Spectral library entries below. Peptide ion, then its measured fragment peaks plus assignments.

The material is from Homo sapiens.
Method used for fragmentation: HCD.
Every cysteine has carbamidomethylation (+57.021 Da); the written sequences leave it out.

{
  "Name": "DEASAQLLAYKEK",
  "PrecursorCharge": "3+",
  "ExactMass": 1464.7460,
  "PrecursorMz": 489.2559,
  "Mz": [110.071, 120.081, 129.102, 130.065, 130.086, 131.081, 133.042, 133.086, 136.075, 147.113, 156.076, 157.061, 159.076, 159.091, 167.081, 171.112, 175.119, 177.112, 181.060, 183.076, 185.055, 185.091, 187.144, 199.071, 200.102, 201.122, 207.112, 212.103, 216.134, 217.081, 234.144, 235.107, 240.133, 245.076, 258.145, 275.079, 275.207, 276.154, 284.136, 287.135, 292.105, 292.165, 307.115, 310.114, 316.113, 347.053, 349.170, 374.275, 390.106, 404.252, 409.181, 461.237, 471.223, 496.238, 548.318, 567.316, 575.824, 583.271, 611.338, 620.344, 638.349, 737.310, 751.433, 864.517],
  "I": [285, 362, 999, 301, 190, 145, 77, 170, 327, 284, 96, 111, 177, 234, 69, 72, 221, 72, 358, 63, 67, 101, 277, 241, 174, 104, 88, 99, 83, 858, 563, 66, 74, 450, 70, 64, 120, 118, 69, 120, 94, 79, 261, 359, 70, 75, 228, 89, 63, 130, 192, 272, 75, 103, 283, 194, 68, 142, 76, 269, 371, 62, 311, 245],
  "assignment": ["", "", "y1-H2O", "", "y1-NH3", "", "", "", "Y immonium", "y1", "", "", "", "", "", "", "", "", "", "", "", "", "", "", "", "", "", "", "", "a2", "", "", "", "b2", "y2-H2O", "", "", "y2", "", "internal SAQ", "", "", "", "", "b3", "", "", "", "", "y3", "", "", "", "", "", "y4", "y10(2+)", "", "y11(2+)", "y5-H2O", "y5", "", "y6", "y7"]
}
Confidence in the match: 0.99

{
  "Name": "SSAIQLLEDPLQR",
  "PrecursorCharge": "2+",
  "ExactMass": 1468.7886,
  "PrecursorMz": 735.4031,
  "Mz": [129.102, 147.113, 157.061, 157.134, 175.071, 175.119, 183.076, 185.128, 201.123, 214.155, 228.098, 229.118, 242.150, 243.134, 246.108, 256.129, 272.161, 286.151, 294.180, 303.145, 303.177, 313.187, 314.170, 320.171, 331.198, 335.183, 339.202, 341.181, 355.197, 355.234, 356.157, 359.192, 363.178, 373.208, 374.168, 381.176, 427.253, 452.214, 469.239, 472.275, 485.756, 487.250, 496.287, 512.283, 513.314, 547.304, 582.325, 593.305, 600.334, 611.316, 619.283, 628.341, 636.310, 692.372, 718.352, 739.372, 757.383, 807.430, 870.468, 983.551, 1093.599, 1094.583, 1111.611, 1224.692],
  "I": [16, 21, 70, 44, 29, 89, 21, 24, 18, 34, 356, 15, 104, 26, 205, 16, 18, 25, 18, 23, 23, 51, 20, 17, 102, 16, 22, 28, 36, 44, 17, 86, 103, 82, 19, 15, 16, 28, 25, 19, 46, 43, 62, 24, 999, 44, 26, 24, 37, 16, 16, 126, 103, 257, 97, 15, 214, 17, 350, 342, 44, 102, 248, 30],
  "assignment": ["", "", "b2-H2O", "internal AI-CO", "b2", "y1", "", "internal AI", "", "internal IQ-CO", "b3-H2O", "", "internal IQ", "internal LE", "b3", "", "internal SAI", "y2-NH3", "", "", "y2", "internal AIQ", "", "", "a4", "", "internal PLQ", "b4-H2O", "", "internal IQL", "", "b4", "", "", "", "", "", "", "b5-H2O", "", "", "b5", "y4-NH3", "", "y4", "y9-H2O(2+)", "b6-H2O", "", "b6", "y5-NH3", "", "y5", "", "", "", "y6-H2O", "y6", "", "y7", "y8", "y9-H2O", "y9-NH3", "y9", "y10"]
}
Confidence in the match: 0.99

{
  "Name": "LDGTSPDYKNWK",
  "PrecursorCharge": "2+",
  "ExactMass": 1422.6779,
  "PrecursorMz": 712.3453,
  "Mz": [110.071, 126.055, 129.102, 130.086, 131.081, 136.075, 138.054, 147.112, 159.076, 159.089, 171.076, 173.129, 175.119, 183.112, 185.091, 201.123, 210.087, 213.086, 228.098, 229.118, 256.092, 274.103, 286.139, 292.165, 301.128, 307.103, 325.113, 333.191, 341.181, 342.166, 343.124, 347.125, 351.165, 369.174, 376.149, 420.188, 430.207, 436.195, 438.197, 447.234, 456.207, 475.739, 504.247, 519.257, 575.333, 589.279, 592.286, 598.289, 601.267, 618.286, 646.799, 655.805, 694.334, 738.393, 804.367, 853.421, 863.393, 933.451, 950.471, 1037.502, 1062.541, 1138.552, 1195.577, 1310.592],
  "I": [87, 65, 298, 160, 34, 240, 69, 217, 114, 125, 126, 65, 78, 206, 38, 305, 65, 126, 238, 478, 161, 72, 211, 77, 38, 34, 135, 147, 108, 35, 195, 114, 68, 115, 100, 70, 70, 34, 88, 311, 130, 373, 139, 269, 150, 73, 33, 224, 69, 73, 38, 105, 93, 313, 117, 127, 35, 75, 999, 376, 61, 75, 159, 87],
  "assignment": ["", "", "y1-H2O", "y1-NH3", "internal GT-CO", "Y immonium", "", "y1", "internal GT", "W immonium", "", "", "", "", "internal SP", "a2", "", "internal PD", "", "b2", "internal DGT-H2O", "internal DGT", "b3", "internal YK", "internal NW", "", "", "y2", "", "", "", "", "", "b4-H2O", "internal PDY", "", "y3-NH3", "", "", "y3", "b5-H2O", "y7(2+)", "internal PDYK", "y8(2+)", "y4", "y10-H2O(2+)", "internal YKNW", "y10(2+)", "", "internal PDYKN", "y11-H2O(2+)", "y11(2+)", "", "y5", "internal PDYKNW", "y6", "", "y7-NH3", "y7", "y8", "", "y9", "y10", "y11"]
}
Confidence in the match: 0.99